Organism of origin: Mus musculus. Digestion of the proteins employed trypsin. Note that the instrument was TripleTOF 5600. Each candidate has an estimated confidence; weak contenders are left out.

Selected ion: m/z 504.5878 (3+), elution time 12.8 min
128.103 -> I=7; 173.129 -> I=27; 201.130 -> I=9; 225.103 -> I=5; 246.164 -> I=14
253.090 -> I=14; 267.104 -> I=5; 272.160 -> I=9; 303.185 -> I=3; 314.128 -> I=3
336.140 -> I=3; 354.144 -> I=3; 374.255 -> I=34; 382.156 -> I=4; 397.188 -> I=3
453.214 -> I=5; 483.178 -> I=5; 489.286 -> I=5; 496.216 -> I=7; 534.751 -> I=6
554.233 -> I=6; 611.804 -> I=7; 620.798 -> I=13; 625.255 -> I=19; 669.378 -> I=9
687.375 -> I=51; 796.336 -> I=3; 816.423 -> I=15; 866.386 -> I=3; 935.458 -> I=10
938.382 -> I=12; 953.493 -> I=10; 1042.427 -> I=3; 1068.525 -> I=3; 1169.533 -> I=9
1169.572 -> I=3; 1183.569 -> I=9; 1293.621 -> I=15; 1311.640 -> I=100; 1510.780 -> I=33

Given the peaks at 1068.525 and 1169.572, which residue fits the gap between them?
Peak-to-peak difference 101.047; matches threonine (T), residue mass 101.048.

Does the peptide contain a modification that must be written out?
No, there is none to report.

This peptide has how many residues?
14 residues.

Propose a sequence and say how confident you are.
SIAATDHEPTDARK
Estimated confidence: 0.99
Next best: none in contention

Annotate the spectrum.
| m/z | ion |
|---|---|
| 173.129 | a(2) |
| 272.160 | b(3) |
| 354.144 | TDH internal |
| 374.255 | y(3) |
| 489.286 | y(4) |
| 534.751 | y(9)^2+ |
| 611.804 | y(11)-H2O^2+ |
| 620.798 | y(11)^2+ |
| 669.378 | y(6)-H2O |
| 687.375 | y(6) |
| 816.423 | y(7) |
| 935.458 | y(8)-H2O |
| 953.493 | y(8) |
| 1068.525 | y(9) |
| 1169.572 | y(10) |
| 1293.621 | y(12)-H2O |
| 1311.640 | y(12) |

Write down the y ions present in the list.
y3, y4, y6, y7, y8, y9, y10, y11 and y12.

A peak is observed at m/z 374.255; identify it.
That peak, m/z 374.255, is y(3): the last 3 residues (ARK), charge 1+.

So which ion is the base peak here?
m/z 1311.640, ion y(12), the last 12 residues (AATDHEPTDARK), charge 1+.

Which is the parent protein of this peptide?
Glutamyl aminopeptidase (Enpep, P16406), residues 208 to 221.